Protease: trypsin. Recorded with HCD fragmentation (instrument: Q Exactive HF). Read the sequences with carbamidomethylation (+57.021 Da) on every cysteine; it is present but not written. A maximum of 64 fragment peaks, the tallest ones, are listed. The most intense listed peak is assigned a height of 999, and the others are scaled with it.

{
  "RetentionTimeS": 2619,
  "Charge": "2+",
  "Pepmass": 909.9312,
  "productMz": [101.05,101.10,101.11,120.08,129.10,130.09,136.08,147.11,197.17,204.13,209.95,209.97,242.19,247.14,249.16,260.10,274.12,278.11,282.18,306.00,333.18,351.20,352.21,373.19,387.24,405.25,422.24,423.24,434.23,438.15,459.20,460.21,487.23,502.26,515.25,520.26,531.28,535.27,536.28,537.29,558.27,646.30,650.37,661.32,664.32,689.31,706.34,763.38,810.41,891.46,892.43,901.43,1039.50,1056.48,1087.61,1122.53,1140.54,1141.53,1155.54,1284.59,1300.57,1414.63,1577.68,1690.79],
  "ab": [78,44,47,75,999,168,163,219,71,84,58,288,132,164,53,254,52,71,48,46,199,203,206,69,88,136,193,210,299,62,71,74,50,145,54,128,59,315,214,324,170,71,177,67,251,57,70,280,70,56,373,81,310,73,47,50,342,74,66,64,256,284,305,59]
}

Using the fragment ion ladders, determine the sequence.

The precursor at m/z 909.9312, charge 2+, has a neutral mass of 1817.848 Da.

Here is the y series, read from the C-terminus and starting from water plus a proton (19.018):
y1 147.11: +128.09 = K
y? 333.18: +186.07 = possibly W, or A + D, or E + G (order not shown)
y? 434.23: +101.05 = T
y? 535.27: +101.04 = T
y? 664.32: +129.05 = E
y? 763.38: +99.06 = V
y? 892.43: +129.05 = E
y? 1039.50: +147.07 = F
y? 1140.54: +101.04 = T
y? 1300.57: +160.03 = C(+57.02)
y? 1414.63: +114.06 = N
y? 1577.68: +163.05 = Y
The whole peptide (MH+) lies 241.18 above the last y ion, matching possibly K + L/I (order not shown)

b series | from N-terminus | start H+ (1.007):
b2 242.19: +241.18 = possibly K + L/I (order not shown)
b3 405.25: +163.06 = Y
b? 1056.48: +651.23 = an unassigned stretch
b? 1155.54: +99.06 = V
b? 1284.59: +129.05 = E

So far the sequence reads <gap 241.18>YNCTFEVETT<gap 186.07>K, with masses in place of the unread parts.

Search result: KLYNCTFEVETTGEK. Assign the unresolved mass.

- KL: calculated 241.179, observed 241.18
- GE: calculated 186.064, observed 186.07
Total: 1817.851 Da calculated, 1817.848 Da from the precursor.

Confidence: 0.99
Interpreted peaks: 101.11: a_1; 120.08: imm. F; 129.10: y_1-H2O; 130.09: y_1-NH3; 136.08: imm. Y; 147.11: y_1; 242.19: b_2; 278.11: internal YN; 333.18: y_3; 373.19: y_7-H2O++; 387.24: b_3-H2O; 405.25: b_3; 434.23: y_4; 502.26: b_4-NH3; 535.27: y_5; 646.30: y_6-H2O; 661.32: b_5-H2O; 664.32: y_6; 763.38: y_7; 892.43: y_8; 901.43: p-NH3++; 1039.50: y_9; 1056.48: b_8; 1122.53: y_10-H2O; 1140.54: y_10; 1155.54: b_9; 1284.59: b_10; 1300.57: y_11; 1414.63: y_12; 1577.68: y_13; 1690.79: y_14